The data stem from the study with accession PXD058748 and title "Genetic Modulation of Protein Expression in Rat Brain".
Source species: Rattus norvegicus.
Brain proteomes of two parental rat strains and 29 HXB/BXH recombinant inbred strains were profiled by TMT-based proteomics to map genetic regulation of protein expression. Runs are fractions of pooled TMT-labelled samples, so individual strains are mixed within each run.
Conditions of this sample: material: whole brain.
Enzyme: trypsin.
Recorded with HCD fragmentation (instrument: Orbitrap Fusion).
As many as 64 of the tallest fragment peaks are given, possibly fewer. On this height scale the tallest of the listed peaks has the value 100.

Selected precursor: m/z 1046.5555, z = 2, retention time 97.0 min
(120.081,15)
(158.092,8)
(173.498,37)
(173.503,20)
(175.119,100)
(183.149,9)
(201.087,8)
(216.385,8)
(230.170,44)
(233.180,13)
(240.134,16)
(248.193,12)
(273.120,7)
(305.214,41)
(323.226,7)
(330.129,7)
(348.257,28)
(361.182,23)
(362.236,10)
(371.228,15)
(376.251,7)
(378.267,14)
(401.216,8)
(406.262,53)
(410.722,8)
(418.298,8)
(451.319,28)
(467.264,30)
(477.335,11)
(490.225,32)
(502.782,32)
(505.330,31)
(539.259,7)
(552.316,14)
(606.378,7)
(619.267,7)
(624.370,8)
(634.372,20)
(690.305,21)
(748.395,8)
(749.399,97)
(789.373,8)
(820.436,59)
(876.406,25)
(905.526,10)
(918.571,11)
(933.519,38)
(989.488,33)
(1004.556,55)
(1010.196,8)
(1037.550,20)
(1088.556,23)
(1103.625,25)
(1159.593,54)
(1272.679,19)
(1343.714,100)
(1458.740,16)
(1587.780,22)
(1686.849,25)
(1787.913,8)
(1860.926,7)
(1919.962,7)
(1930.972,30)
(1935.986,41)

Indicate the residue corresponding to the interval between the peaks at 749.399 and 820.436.
The gap amounts to 71.037; the matching residue is alanine (A) at residue mass 71.037.

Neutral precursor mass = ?
2091.096 Da = 2 × (m/z − 1.00728).

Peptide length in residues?
17 residues.

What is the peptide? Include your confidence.
(tmtpro)-TVEDAIAVLSVAEEADR
Reliability: 99%

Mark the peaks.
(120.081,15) [?]
(158.092,8) [y1-NH3]
(173.498,37) [?]
(173.503,20) [?]
(175.119,100) [y1]
(183.149,9) [?]
(201.087,8) [internal AE]
(216.385,8) [?]
(230.170,44) [?]
(233.180,13) [?]
(240.134,16) [?]
(248.193,12) [?]
(273.120,7) [y2-NH3]
(305.214,41) [tag ion]
(323.226,7) [?]
(330.129,7) [internal AEE]
(348.257,28) [?]
(361.182,23) [y3]
(362.236,10) [?]
(371.228,15) [internal AVLS]
(376.251,7) [?]
(378.267,14) [a1]
(401.216,8) [?]
(406.262,53) [b1]
(410.722,8) [?]
(418.298,8) [?]
(451.319,28) [?]
(467.264,30) [?]
(477.335,11) [a2]
(490.225,32) [y4]
(502.782,32) [?]
(505.330,31) [b2]
(539.259,7) [?]
(552.316,14) [?]
(606.378,7) [a3]
(619.267,7) [y5]
(624.370,8) [?]
(634.372,20) [b3]
(690.305,21) [y6]
(748.395,8) [?]
(749.399,97) [b4]
(789.373,8) [y7]
(820.436,59) [b5]
(876.406,25) [y8]
(905.526,10) [a6]
(918.571,11) [?]
(933.519,38) [b6]
(989.488,33) [y9]
(1004.556,55) [b7]
(1010.196,8) [?]
(1037.550,20) [precursor-H2O^2+]
(1088.556,23) [y10]
(1103.625,25) [b8]
(1159.593,54) [y11]
(1272.679,19) [y12]
(1343.714,100) [y13]
(1458.740,16) [y14]
(1587.780,22) [y15]
(1686.849,25) [y16]
(1787.913,8) [?]
(1860.926,7) [?]
(1919.962,7) [?]
(1930.972,30) [?]
(1935.986,41) [?]

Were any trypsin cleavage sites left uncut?
It has none.

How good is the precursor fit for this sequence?
Error in ppm: -2.7 (calculated m/z 1046.5583).

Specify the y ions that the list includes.
y1, y3, y4, y5, y6, y7, y8, y9, y10, y11, y12, y13, y14, y15 and y16.

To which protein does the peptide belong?
Uncharacterized protein RGD1310931_predicted (Ccdc124, A6K9Y9), residues 141 to 157.